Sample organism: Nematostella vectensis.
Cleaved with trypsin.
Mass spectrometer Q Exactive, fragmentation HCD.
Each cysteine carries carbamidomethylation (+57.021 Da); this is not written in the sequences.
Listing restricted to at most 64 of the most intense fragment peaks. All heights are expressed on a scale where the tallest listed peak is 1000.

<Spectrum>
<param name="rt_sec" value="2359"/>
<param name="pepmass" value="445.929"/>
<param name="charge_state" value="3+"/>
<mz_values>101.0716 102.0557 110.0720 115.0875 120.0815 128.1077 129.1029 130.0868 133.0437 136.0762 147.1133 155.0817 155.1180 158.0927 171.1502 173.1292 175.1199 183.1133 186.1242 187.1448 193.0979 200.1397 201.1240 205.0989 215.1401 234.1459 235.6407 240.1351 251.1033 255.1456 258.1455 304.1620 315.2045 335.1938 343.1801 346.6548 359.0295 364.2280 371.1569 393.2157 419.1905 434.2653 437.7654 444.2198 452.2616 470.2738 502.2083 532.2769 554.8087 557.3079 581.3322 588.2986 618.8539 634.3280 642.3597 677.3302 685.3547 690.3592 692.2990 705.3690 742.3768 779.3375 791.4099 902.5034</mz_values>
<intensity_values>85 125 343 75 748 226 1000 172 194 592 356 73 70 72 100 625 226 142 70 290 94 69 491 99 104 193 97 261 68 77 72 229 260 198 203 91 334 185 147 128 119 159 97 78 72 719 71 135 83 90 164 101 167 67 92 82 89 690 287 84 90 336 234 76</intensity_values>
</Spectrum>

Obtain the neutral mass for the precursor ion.
The neutral mass is 1334.765 Da, from (m/z − 1.00728) × 3.

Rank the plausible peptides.
VKREELFVTSK (prob. 99%)

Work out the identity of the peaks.
Imm-E = 102.06, Imm-F = 120.08, y1-H2O = 129.10, y1-NH3 = 130.09, y1 = 147.11, y2 = 234.15, y3 = 335.19, y4 = 434.27, y9++ = 554.81, y5 = 581.33, y10++ = 618.85, b5 = 642.36